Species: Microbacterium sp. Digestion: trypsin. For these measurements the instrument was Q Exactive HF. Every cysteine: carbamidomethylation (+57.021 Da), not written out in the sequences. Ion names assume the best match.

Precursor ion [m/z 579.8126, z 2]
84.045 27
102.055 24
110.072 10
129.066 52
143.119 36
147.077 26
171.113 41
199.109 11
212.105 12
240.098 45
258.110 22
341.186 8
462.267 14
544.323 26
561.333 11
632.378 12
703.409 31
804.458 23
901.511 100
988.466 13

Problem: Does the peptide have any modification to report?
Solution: No modifications to list.

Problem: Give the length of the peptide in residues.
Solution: The peptide is 11 residues long.

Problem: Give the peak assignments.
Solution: y4 = 462.27, y5 = 561.33, y6 = 632.38, y7 = 703.41, y8 = 804.46, y9 = 901.51, b2 = 258.11, b2-18 = 240.10, a1 = 102.06, int(AV-28) = 143.12, int(AV) = 171.11, int(PT) = 199.11, immonium E-18 = 84.05

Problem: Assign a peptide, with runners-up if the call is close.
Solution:
1. EQPTAAVISSR (confident, 99%)

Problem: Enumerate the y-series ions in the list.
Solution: y4, y5, y6, y7, y8 and y9.

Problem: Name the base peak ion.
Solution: Peak at m/z 901.511, assigned y9: the last 9 residues (PTAAVISSR), charge 1+.

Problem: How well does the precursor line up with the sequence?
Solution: By calculation the m/z is 579.8093, which means an error of +5.7 ppm.

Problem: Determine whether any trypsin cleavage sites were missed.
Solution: Missed sites: 0.